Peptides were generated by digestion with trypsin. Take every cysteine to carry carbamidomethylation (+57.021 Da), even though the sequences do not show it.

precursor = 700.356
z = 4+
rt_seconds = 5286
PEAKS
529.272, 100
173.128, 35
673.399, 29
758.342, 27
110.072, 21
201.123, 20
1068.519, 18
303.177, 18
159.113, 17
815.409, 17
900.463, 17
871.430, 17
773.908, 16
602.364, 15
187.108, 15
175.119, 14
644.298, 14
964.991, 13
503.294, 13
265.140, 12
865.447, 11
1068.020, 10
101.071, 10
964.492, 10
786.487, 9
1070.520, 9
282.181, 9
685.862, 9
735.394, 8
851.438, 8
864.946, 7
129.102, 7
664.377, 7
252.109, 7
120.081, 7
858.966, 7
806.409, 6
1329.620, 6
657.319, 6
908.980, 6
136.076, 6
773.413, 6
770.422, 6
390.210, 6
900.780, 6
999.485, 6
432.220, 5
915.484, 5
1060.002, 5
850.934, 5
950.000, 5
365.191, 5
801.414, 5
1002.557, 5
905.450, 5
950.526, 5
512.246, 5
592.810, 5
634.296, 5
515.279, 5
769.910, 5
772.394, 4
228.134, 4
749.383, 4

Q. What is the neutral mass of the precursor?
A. The neutral mass is 2797.395 Da, from (m/z − 1.00728) × 4.

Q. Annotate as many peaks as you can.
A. 175.119 is y1, 303.177 is y2, 432.220 is y3, 529.272 is y4, 265.140 is y4++, 644.298 is y5, 758.342 is y6, 871.430 is y7, 999.485 is y8, 1070.520 is y9, 1329.620 is y11, 1068.020 is y20++, 187.108 is b2, 664.377 is b6, 685.862 is b14++, 735.394 is b15++, 815.409 is b16++, 864.946 is b17++, 900.463 is b18++, 964.492 is b19++, 512.246 is y4-NH3, 282.181 is b3-H2O, 806.409 is b16-H2O++, 159.113 is a2, 173.128 is internal SL-CO, 201.123 is internal SL, 228.134 is internal IN, 252.109 is internal NH, 365.191 is internal INH, 101.071 is imm. Q, 110.072 is imm. H, 865.447 is b17++ M+1, 964.991 is b19++ M+1, 1068.519 is y20++ M+1

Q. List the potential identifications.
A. VSLINHPGASGLSHVCVAQLNDPEQR
Confidence: very high

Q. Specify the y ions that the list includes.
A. y1, y2, y3, y4, y5, y6, y7, y8, y9, y11 and y20.

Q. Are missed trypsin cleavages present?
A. None.

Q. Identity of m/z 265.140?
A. Identity of m/z 265.140: y4++ - the last 4 residues (PEQR), charge 2+.

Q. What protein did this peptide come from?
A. C2 domain-containing protein 2 (C2cd2, E9Q3C1), residues 268 to 293.